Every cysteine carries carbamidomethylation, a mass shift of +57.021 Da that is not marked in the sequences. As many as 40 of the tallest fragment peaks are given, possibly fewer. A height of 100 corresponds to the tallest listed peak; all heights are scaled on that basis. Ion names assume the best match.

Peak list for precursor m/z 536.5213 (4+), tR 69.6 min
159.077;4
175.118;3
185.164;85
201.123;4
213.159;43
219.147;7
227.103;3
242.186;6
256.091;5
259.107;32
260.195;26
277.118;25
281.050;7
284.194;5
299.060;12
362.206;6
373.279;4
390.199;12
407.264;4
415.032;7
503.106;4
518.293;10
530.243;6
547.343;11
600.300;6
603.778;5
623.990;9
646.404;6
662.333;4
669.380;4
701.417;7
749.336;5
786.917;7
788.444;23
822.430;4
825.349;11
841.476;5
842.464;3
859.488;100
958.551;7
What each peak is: y2 (260.195); y5 (547.343); y18+++ (623.990); y15++ (786.917); y6 (646.404); y2-H2O (242.186); b3-H2O (256.091); b15++ (749.336); y16++ (822.430); b2 (159.077); y3 (373.279); y19+++ (662.333)
Suggested sequence: ASDPEAPDKHGSASFVSSLLK
Conf.: fairly confident
Calculated monoisotopic mass: 2142.0593 Da; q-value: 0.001; Residues whose order the peaks leave open: A1-S2, P4-E5, P7-F15, L20-K21
Probable second peptide in the scan: LVASAEQLLK (2+, m/z 536.32): b2 (213.159); b3 (284.194); y6 (701.417); y7 (788.444); y8 (859.488); y9 (958.551)

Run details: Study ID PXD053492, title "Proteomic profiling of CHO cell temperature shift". Taxonomy: Cricetulus griseus. Recorded for this sample: strain: CHO-K1 (monoclonal antibody producing); material: cells; medium: SFM-II; treatment: 37 °C (no shift). Digested with trypsin. Precursors were fragmented using HCD; instrument: Orbitrap Eclipse.